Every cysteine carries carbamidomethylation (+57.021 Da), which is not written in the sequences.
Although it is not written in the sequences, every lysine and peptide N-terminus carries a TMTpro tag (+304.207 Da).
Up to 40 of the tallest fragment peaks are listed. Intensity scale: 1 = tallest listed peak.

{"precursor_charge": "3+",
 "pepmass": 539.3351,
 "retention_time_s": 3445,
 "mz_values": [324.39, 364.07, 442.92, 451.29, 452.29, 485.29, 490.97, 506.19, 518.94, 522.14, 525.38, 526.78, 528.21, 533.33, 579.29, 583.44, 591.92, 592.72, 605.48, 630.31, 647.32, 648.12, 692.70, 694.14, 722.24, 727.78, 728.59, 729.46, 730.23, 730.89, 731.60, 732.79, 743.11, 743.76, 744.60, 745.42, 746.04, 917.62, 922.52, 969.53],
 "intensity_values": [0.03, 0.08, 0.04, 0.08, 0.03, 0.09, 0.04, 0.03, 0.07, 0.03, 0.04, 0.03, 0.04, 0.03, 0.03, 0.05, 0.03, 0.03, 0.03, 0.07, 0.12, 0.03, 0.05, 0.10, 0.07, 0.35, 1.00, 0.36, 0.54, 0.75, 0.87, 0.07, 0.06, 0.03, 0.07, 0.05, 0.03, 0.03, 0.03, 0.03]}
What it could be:
- WRPPQPVK [0.60]
Measured neutral mass: 1614.983 Da
Assigned peaks: {"451.29": "y1", "452.29": "y1 iso1", "485.29": "y6^2 or b5^2", "583.44": "b7^2", "647.32": "y3 or b2"}

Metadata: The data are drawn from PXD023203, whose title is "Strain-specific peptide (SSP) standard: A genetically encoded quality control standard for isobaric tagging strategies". The analysed material came from Mus musculus. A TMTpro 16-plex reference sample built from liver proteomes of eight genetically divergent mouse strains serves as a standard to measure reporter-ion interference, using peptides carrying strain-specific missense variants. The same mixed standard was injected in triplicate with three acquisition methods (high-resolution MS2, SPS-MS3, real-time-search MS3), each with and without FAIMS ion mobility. Experimental condition: material: liver; mixed channels: liver from 8 mouse strains (129S1/SvImJ, A/J, C57BL/6J, CAST/EiJ, NOD/ShiLtJ, NZO/HlLtJ, PWK/PhJ, WSB/EiJ). Cleavage enzyme: trypsin. The mass spectrometer used was Orbitrap Eclipse, with CID as the fragmentation method. Low-resolution MS/MS; allow 0.5 m/z on fragment masses.